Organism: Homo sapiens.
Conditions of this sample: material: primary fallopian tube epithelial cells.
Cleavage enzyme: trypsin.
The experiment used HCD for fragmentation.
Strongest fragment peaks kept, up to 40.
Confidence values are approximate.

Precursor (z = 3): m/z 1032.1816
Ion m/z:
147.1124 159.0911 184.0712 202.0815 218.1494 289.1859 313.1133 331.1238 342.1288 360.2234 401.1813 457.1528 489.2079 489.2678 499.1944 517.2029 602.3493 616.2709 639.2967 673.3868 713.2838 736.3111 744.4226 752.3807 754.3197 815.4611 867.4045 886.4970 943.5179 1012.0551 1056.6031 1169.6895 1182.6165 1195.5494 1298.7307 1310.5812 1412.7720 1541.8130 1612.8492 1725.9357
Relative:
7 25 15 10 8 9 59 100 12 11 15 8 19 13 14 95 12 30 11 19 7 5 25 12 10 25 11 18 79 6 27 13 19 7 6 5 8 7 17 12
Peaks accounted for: 147.11 (y1) | 159.09 (imm(W)) | 184.07 (b2-H2O) | 202.08 (b2) | 218.15 (y2) | 289.19 (y3) | 313.11 (b3-H2O) | 331.12 (b3) | 342.13 (int DPE) | 360.22 (y4) | 401.18 (int WVD) | 457.15 (int DPED) | 489.21 (a4) | 489.27 (y5) | 499.19 (b4-H2O) | 517.20 (b4) | 602.35 (y6) | 616.27 (b5) | 639.30 (int PEDPTV) | 673.39 (y7) | 713.28 (b6-H2O) | 744.42 (y8) | 815.46 (y9) | 886.50 (y10) | 943.52 (y11) | 1012.06 (y21²⁺) | 1056.60 (y12) | 1169.69 (y13) | 1182.62 (y24²⁺) | 1298.73 (y14) | 1412.77 (y15) | 1541.81 (y16) | 1612.85 (y17) | 1725.94 (y18)
Ranking:
  [Carbamyl]-GTEWVDPEDPTVIAENELLGAAAAIEAAAK - 99%
Calculated mass: 3093.5142 Da | Error: +2.8 ppm | Share of listed intensity explained: 94% | Bonds covered: 24 of 29 | Species: Homo sapiens | Residues whose order the peaks leave open: G1-T2, P7-D9, P10-V12